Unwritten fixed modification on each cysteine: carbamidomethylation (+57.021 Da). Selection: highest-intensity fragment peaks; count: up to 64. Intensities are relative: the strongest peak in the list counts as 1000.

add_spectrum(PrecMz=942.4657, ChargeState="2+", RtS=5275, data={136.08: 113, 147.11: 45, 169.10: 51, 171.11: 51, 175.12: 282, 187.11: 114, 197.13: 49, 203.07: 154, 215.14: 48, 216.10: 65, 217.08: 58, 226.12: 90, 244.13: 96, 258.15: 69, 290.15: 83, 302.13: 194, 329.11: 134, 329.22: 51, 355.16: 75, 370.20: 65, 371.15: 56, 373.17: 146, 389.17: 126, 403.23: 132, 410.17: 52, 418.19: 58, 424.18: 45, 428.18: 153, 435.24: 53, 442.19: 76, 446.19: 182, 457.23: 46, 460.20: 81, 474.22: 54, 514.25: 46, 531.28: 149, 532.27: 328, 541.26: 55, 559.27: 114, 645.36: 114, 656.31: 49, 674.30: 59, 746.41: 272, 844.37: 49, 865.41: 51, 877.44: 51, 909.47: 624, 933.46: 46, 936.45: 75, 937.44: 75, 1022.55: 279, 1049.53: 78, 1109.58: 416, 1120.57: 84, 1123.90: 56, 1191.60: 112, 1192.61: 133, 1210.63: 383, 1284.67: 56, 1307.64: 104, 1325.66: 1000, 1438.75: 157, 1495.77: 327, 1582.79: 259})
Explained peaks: {"175.12": "y_1", "290.15": "y_2", "403.23": "y_3", "532.27": "y_4", "645.36": "y_5", "746.41": "y_6", "909.47": "y_7", "1022.55": "y_8", "1109.58": "y_9", "1210.63": "y_10", "1325.66": "y_11", "1438.75": "y_12", "1495.77": "y_13", "1582.79": "y_14", "203.07": "b_2", "302.13": "b_3", "389.17": "b_4", "446.19": "b_5", "559.27": "b_6", "674.30": "b_7", "1307.64": "y_11-H2O", "371.15": "b_4-H2O", "428.18": "b_5-H2O", "541.26": "b_6-H2O", "844.37": "b_9-H2O", "418.19": "a_5", "531.28": "a_6", "933.46": "precursor-H2O 2+", "169.10": "VS-H2O internal", "171.11": "GI internal", "187.11": "VS internal", "197.13": "TI-H2O internal", "215.14": "TI internal", "217.08": "DT internal", "226.12": "VSG-H2O internal", "244.13": "VSG internal", "258.15": "SGI internal", "373.17": "SGID internal", "136.08": "imm. Y"}
Possible identities:
1. SDVSGIDTSIYTIEIDR [99%]
Elemental formula: C80H130N20O32 | Calculated monoisotopic mass: 1882.9160 Da | Share of listed intensity explained: 80% | Cleavages seen: 15 of 16 | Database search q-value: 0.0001 | From protein: Uncharacterized protein (GL50803_006464, A8B467) | Residues: 666-682 | Protein's organism: Giardia intestinalis | Neutral mass: 1882.917 Da | Order not shown by the fragments: S1-D2

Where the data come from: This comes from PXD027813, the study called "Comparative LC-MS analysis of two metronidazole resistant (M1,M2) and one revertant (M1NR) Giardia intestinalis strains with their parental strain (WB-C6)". organism=Giardia lamblia ATCC 50803. Conditions of this sample: material: trophozoite cells; medium: TYI-S-33; strain: WB-C6; genotype: parental, metronidazole sensitive. Proteolytic enzyme: trypsin. Setup: Q Exactive Plus, HCD.